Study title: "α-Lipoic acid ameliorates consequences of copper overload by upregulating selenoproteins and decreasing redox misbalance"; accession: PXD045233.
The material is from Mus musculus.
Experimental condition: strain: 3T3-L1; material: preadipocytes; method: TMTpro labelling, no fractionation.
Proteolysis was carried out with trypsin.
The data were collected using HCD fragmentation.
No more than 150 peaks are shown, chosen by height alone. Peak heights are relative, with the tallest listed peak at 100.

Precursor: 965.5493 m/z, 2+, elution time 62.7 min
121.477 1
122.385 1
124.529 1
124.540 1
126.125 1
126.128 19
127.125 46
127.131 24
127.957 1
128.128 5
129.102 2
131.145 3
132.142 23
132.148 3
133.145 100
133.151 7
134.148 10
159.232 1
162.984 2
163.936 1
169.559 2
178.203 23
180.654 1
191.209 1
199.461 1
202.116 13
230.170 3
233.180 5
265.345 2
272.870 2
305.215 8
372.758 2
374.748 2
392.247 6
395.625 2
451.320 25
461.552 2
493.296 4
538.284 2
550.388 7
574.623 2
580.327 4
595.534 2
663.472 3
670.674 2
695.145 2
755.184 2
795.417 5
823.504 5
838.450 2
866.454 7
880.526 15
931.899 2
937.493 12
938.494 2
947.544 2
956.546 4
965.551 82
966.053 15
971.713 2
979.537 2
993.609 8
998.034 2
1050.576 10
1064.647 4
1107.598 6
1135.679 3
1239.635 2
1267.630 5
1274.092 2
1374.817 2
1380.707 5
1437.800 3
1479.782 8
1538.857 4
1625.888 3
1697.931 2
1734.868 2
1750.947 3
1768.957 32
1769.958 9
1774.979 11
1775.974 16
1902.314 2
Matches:
1. (+304.21)-STSGGTAALGC(+57.02)LVK(+304.21), 99%
PTMs: a TMTpro tag on the N-terminus, carbamidomethylation on C11 and a TMTpro tag on K14
Chemical formula: C70[13C]14H146N18[15N]4O26S
Theoretical neutral mass: 1929.0850 Da
Error: -0.5 ppm
Matched intensity: 74%
Backbone bonds with an ion: 11 of 13
Protein match: IgG3 (IGHG3, A0A4E9FT70)
Species: Mus musculus
Measured neutral mass: 1929.084 Da
Order taken from the database: G4-T6
Fragment ions: 451.320: y1, 550.388: y2, 663.472: y3, 823.504: y4, 880.526: y5, 993.609: y6, 1064.647: y7, 1135.679: y8, 1437.800: y12, 1538.857: y13, 392.247: b1, 493.296: b2, 580.327: b3, 795.417: b6, 866.454: b7, 937.493: b8, 1050.576: b9, 1107.598: b10, 1267.630: b11, 1380.707: b12, 1479.782: b13, 1239.635: a11, 956.546: precursor-H2O 2+, 965.551: precursor 2+, 305.215: tag ion, 126.125: reporter ion, 126.128: reporter ion, 127.125: reporter ion, 127.131: reporter ion, 128.128: reporter ion, 131.145: reporter ion, 132.142: reporter ion, 132.148: reporter ion, 133.145: reporter ion, 133.151: reporter ion, 134.148: reporter ion, 938.494: b8 isotope, 966.053: precursor 2+ isotope